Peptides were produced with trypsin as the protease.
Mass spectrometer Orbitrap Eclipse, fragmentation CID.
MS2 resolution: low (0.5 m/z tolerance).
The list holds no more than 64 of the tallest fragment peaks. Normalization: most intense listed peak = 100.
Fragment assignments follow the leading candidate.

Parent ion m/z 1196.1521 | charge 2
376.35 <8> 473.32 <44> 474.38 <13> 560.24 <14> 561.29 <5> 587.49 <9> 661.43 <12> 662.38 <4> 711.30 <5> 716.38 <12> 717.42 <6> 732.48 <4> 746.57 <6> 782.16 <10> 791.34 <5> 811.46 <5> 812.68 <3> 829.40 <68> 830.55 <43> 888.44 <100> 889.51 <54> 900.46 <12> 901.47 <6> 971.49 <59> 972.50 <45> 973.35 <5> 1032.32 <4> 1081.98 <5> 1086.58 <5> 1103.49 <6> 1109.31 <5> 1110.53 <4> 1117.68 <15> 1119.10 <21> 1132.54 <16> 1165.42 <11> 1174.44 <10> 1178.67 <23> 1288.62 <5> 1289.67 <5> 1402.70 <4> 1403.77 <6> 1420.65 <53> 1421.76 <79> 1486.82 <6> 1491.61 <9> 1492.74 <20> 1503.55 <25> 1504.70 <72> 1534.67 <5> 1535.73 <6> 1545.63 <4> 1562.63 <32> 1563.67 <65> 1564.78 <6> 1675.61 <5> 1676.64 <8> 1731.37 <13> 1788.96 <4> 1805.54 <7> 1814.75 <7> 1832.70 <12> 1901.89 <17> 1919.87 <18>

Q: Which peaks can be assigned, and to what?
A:
376.35 → y1
473.32 → y2
474.38 → y2 isotope
560.24 → y3
561.29 → y3 isotope
587.49 → b1
661.43 → y4
662.38 → y4 isotope
716.38 → b2
717.42 → b2 isotope
732.48 → y5
782.16 → b12++
811.46 → y6-H2O
829.40 → y6
830.55 → y6 isotope
888.44 → b4
889.51 → b4 isotope
900.46 → y7
901.47 → y7 isotope
971.49 → y8
972.50 → y8 isotope
1103.49 → b7
1402.70 → b10-H2O
1403.77 → b10-NH3
1420.65 → b10
1486.82 → y14-NH3
1491.61 → b11
1503.55 → y14
1534.67 → a12
1545.63 → b12-NH3
1562.63 → b12
1814.75 → b15-NH3
1901.89 → b16-NH3

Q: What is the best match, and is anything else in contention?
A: [TMT6plex]-K[TMT6plex]EGDGSATTDAAPATSPK[TMT6plex] - 0.99

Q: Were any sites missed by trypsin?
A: Yes; the enzyme missed 1, after K1.

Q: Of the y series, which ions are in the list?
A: y1, y2, y3, y4, y5, y6, y7, y8 and y14.